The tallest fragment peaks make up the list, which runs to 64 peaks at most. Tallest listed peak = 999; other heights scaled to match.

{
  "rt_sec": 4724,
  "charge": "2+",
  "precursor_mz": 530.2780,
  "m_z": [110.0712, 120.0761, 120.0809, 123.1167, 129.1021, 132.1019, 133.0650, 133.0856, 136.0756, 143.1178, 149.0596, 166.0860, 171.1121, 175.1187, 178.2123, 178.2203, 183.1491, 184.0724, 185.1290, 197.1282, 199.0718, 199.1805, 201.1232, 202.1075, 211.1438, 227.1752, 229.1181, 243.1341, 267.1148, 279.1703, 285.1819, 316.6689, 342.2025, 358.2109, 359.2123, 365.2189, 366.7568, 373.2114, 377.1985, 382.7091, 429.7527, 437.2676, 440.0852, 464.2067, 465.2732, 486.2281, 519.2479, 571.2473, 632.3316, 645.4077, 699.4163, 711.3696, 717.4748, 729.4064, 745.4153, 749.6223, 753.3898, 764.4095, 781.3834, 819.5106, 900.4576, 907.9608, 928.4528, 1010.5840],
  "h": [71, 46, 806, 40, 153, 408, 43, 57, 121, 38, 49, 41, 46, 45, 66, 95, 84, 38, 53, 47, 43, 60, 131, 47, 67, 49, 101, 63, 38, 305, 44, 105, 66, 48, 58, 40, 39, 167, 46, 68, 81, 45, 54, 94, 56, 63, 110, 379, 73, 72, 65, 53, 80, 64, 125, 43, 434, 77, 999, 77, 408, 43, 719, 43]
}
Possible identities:
#1 [-17.0265]-QSSERPLFL | 98%
Mods: cyclisation to pyroglutamate on the N-terminus; Molecular formula: C48H74N12O15; Calculated monoisotopic mass: 1058.5397 Da; Error: +1.7 ppm; Bonds covered: 5 of 8; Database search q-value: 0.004; Protein match: Fatty acid synthase (FASN, P49327); Organism: Homo sapiens; Measured neutral mass: 1058.541 Da; Order not shown by the fragments: Q1-S2, S3-E4, P6-L7
Fragment assignments:
120.0809	Imm-F
132.1019	y1
183.1491	internal-PL-CO
199.0718	b2
211.1438	internal-PL
279.1703	y2
358.2109	internal-PLF
571.2473	b5
645.4077	y5
753.3898	a7
781.3834	b7
900.4576	a8
928.4528	b8

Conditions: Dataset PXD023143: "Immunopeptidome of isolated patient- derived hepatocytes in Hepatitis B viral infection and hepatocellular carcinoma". Organism: Homo sapiens. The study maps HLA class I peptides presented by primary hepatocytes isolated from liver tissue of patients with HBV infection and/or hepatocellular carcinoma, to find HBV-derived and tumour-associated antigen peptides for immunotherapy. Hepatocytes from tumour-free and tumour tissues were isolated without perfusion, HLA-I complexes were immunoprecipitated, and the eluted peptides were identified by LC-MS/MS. Sample details: extract: HLA-I bound peptides (immunoprecipitation). Digestion enzyme: none used. Data were collected with HCD fragmentation on Orbitrap Fusion Lumos.